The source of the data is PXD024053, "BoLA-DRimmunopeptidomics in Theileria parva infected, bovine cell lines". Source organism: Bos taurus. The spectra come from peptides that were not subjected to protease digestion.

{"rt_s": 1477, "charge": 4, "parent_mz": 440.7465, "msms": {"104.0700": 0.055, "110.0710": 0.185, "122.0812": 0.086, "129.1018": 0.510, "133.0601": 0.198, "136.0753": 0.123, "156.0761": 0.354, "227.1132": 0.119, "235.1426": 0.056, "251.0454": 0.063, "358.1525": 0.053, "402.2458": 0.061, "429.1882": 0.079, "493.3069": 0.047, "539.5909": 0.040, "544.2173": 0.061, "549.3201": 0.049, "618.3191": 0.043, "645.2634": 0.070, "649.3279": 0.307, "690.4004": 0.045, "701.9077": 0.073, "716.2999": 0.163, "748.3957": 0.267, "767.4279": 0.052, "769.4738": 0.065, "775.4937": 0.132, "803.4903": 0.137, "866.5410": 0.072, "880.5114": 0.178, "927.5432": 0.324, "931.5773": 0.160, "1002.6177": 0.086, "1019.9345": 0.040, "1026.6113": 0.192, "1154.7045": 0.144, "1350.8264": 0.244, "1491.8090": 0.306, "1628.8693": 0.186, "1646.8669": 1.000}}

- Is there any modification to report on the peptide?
  Modifications to report: none.

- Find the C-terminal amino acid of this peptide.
  Histidine, symbol H.

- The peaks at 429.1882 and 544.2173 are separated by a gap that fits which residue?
  The step is 115.0291; aspartate (D) has residue mass 115.0269 and matches it.

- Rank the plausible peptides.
  IGKRGKYIKATDAMAH [99%]

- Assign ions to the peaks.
  110.0710  imm. H
136.0753  imm. Y
156.0761  y(1)+
227.1132  y(2)+
358.1525  y(3)+
402.2458  b(7)++
429.1882  y(4)+
544.2173  y(5)+
645.2634  y(6)+
701.9077  b(13)++
716.2999  y(7)+
767.4279  b(14)++
775.4937  a(7)+
803.4903  b(7)+
1628.8693  y(15)-H2O+
1646.8669  y(15)+